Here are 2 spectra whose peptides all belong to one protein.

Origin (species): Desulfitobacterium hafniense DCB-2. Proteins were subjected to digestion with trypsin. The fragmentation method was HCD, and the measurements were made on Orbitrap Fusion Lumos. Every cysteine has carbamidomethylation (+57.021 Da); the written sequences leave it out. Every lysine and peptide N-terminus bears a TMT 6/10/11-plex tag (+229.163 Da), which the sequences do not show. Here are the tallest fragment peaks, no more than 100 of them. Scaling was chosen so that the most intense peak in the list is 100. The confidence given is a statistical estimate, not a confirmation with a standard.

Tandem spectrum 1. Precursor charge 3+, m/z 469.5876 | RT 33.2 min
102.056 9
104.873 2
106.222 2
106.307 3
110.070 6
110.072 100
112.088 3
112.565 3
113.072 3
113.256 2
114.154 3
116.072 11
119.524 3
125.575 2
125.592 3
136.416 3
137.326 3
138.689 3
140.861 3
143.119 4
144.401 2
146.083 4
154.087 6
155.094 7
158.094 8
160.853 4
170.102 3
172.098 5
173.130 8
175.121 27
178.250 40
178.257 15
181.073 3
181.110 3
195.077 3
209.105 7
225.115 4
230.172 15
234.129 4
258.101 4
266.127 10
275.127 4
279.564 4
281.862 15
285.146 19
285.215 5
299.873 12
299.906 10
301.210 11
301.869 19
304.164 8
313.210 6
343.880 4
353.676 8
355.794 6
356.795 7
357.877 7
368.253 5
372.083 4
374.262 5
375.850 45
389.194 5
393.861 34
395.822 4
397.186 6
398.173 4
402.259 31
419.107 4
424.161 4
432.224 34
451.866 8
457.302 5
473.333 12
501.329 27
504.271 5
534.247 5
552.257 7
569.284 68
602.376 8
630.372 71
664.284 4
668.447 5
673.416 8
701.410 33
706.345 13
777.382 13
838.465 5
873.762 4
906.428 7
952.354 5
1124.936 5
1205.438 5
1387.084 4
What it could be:
1. ATVEAHHQER [firm]
What each peak is: 102.056: imm(E), 110.072: imm(H), 112.088: imm(R-NH3), 158.094: y1-NH3, 175.121: y1, 181.110: int AH-CO, 209.105: int AH, 230.172: cleaved tag, 266.127: int HQ, 275.127: int HH, 285.146: y4^2, 301.210: b1, 304.164: y2, 353.676: y5^2, 374.262: a2, 389.194: y6^2, 402.259: b2, 432.224: y3, 473.333: a3, 501.329: b3, 552.257: y4-NH3, 569.284: y4, 602.376: a4, 630.372: b4, 673.416: a5, 701.410: b5, 706.345: y5, 777.382: y6, 838.465: b6, 906.428: y7

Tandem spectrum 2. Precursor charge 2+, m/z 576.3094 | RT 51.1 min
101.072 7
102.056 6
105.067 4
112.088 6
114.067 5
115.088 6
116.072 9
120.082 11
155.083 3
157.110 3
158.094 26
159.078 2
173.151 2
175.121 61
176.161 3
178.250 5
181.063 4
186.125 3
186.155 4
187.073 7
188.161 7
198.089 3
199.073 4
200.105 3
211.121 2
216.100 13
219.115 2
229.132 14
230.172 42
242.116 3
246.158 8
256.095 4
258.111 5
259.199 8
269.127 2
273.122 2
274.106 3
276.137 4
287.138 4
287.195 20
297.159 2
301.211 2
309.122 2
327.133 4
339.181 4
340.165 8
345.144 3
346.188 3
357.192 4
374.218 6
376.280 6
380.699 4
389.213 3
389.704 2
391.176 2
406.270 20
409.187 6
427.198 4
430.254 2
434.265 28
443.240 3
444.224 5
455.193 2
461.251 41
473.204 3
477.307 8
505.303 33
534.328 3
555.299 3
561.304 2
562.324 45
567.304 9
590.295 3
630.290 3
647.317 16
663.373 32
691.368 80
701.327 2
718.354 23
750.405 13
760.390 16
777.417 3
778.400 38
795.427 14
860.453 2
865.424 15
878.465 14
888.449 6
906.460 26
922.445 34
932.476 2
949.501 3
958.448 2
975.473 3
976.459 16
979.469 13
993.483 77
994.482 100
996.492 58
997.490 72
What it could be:
1. GFAGESQAR [firm]
What each peak is: 101.072: imm(Q), 102.056: imm(E), 112.088: imm(R-NH3), 120.082: imm(F), 157.110: y1-H2O, 158.094: y1-NH3, 159.078: int GE-CO, 175.121: y1, 187.073: int GE, 198.089: int SQ-H2O, 200.105: int QA, 216.100: int SQ, 219.115: int FA, 229.132: y2-NH3, 230.172: cleaved tag, 246.158: y2, 256.095: int GES-H2O, 258.111: int AGE, 259.199: a1, 274.106: int GES, 276.137: int FAG, 287.138: y5-NH3^2, 287.195: b1, 327.133: int ESQ-H2O, 345.144: int ESQ, 357.192: y3-NH3, 374.218: y3, 406.270: a2, 434.265: b2, 443.240: y4-H2O, 444.224: y4-NH3, 461.251: y4, 477.307: a3, 505.303: b3, 534.328: a4, 562.324: b4, 567.304: precursor-H2O^2, 590.295: y5, 630.290: y6-NH3, 647.317: y6, 663.373: a5, 691.368: b5, 701.327: y7-NH3, 718.354: y7, 750.405: a6, 760.390: b6-H2O, 778.400: b6, 865.424: y8, 878.465: a7, 888.449: b7-H2O, 906.460: b7

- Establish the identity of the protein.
  Rubrerythrin (Dhaf_0382, B8G1S6).

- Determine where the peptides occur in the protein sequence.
  GFAGESQAR (15-23), ATVEAHHQER (128-137).

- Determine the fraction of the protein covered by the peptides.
  10%, that is 19 of 194 residues.